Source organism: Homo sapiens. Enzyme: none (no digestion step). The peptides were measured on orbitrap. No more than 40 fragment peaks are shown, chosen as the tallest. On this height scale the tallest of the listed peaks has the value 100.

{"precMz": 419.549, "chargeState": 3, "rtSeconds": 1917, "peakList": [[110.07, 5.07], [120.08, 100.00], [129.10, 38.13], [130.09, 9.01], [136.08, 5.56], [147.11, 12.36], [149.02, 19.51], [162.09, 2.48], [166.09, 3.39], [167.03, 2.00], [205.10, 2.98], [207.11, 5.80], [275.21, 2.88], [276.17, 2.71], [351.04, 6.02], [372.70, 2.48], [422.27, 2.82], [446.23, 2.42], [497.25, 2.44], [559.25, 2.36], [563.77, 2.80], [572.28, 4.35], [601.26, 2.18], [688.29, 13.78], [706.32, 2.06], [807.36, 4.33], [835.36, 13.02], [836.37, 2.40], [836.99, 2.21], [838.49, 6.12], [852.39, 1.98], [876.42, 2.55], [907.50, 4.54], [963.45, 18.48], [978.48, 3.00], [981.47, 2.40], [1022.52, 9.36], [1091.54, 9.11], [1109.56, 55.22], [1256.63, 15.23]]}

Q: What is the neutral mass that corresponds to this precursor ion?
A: First m/z − 1.00728, then × 3: 1255.625 Da.

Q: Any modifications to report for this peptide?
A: None to report.

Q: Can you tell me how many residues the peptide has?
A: 10 amino acid residues.

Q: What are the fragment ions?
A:
120.08 immonium F
129.10 y1-18
130.09 y1-17
147.11 y1
207.11 a2
275.21 y2
276.17 int(FK)
422.27 y3
706.32 b6
807.36 a7
835.36 b7
907.50 y7
1022.52 y8
1091.54 y9-18
1109.56 y9
1256.63 precursor

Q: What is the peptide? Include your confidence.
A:
1. FSDRAEEFKK (secure, 99%)